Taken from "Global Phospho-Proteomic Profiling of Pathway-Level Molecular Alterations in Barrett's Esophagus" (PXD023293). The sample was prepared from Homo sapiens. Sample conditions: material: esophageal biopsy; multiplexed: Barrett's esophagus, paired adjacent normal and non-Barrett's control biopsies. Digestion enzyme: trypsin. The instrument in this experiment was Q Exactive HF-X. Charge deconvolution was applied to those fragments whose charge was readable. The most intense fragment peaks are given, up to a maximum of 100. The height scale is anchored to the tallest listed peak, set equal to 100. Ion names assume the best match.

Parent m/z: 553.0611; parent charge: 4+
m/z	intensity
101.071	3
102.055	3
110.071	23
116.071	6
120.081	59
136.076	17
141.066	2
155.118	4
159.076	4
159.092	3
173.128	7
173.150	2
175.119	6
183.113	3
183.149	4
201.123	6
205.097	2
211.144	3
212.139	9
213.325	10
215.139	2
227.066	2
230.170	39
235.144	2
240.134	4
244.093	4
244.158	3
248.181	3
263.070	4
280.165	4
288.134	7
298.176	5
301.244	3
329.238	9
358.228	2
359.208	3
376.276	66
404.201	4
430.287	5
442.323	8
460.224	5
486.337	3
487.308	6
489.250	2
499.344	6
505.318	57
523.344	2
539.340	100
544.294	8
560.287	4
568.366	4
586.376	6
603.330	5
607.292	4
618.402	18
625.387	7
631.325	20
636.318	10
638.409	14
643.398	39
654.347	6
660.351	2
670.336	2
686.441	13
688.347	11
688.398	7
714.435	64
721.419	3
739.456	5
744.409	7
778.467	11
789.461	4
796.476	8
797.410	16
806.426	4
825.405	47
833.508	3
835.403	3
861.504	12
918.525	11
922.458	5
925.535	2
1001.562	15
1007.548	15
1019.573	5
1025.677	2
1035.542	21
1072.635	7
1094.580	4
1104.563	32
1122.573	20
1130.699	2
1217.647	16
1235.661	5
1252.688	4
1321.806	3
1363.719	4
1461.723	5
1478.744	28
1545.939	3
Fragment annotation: {"y1": 376.276, "y2": 505.318, "y3": 618.402, "b3": 544.294, "b5": 688.347, "b6": 825.405, "b7": 922.458, "b8": 1035.542, "b9": 1122.573, "b10": 1235.661, "b11": 1363.719, "b12": 1478.744, "y2-H2O": 487.308, "y2-H2O²⁺": 244.158, "b5-H2O": 670.336, "b6-H2O²⁺": 404.201, "b9-H2O": 1104.563, "b10-H2O": 1217.647, "b12-NH3": 1461.723, "a5": 660.351, "a6": 797.410, "a8": 1007.548, "a9": 1094.580, "PLS-H2O internal": 280.165, "PLS internal": 298.176, "PLSLQD internal": 654.347, "immonium Q": 101.071, "immonium E": 102.055, "immonium H": 110.071, "cleaved tag": 230.170}
Match: (+229.16)-AQDGSHPLSLQDLIEK(+229.16)
Confidence: confident
Alternatives: -
Chemical formula: C91[13C]8H163N23[15N]2O31; Precursor mass error: -0.1 ppm; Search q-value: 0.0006; Taxon: Homo sapiens; Precursor neutral mass: 2208.215 Da